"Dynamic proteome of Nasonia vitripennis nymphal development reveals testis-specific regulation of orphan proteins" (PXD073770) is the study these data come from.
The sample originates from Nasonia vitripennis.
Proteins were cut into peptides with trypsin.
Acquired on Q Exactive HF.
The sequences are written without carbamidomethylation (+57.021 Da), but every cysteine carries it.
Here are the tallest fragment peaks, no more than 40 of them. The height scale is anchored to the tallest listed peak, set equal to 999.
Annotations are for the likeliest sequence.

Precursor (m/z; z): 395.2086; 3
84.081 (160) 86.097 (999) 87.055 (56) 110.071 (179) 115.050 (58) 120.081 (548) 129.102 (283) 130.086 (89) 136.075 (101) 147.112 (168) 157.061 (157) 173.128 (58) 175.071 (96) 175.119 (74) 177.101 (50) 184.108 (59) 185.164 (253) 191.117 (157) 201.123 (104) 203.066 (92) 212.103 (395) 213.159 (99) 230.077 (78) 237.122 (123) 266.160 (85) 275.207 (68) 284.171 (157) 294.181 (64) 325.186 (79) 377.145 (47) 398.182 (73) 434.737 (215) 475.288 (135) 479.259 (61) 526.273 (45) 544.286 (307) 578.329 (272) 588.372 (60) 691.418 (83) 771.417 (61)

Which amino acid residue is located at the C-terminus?
K = lysine.

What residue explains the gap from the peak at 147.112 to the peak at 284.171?
The interval measures 137.059 and matches histidine (H), residue mass 137.059.

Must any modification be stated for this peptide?
No modification to report.

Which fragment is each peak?
y1 +K at 147.112, y2 +H at 284.171, y4 +PY at 544.286, y6 +NI at 771.417, y7++ +P at 434.737, b2 +SD at 203.066, y1-H2O at 129.102, y1-NH3 at 130.086, y2-H2O at 266.160, y4-H2O at 526.273, a2 at 175.071, internal LPN at 325.186, internal PYH at 398.182, imm K-NH3 at 84.081, imm L/I at 86.097, imm N at 87.055, imm H at 110.071, imm Y at 136.075

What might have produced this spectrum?
  SDLPNIPYHK (0.99)

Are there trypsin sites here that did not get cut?
None.

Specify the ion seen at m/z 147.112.
The peak at m/z 147.112 is the ion y1, which here means the last residue (K), charge 1+.

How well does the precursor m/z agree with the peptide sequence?
The m/z calculates to 395.2084, so the error is +0.5 ppm.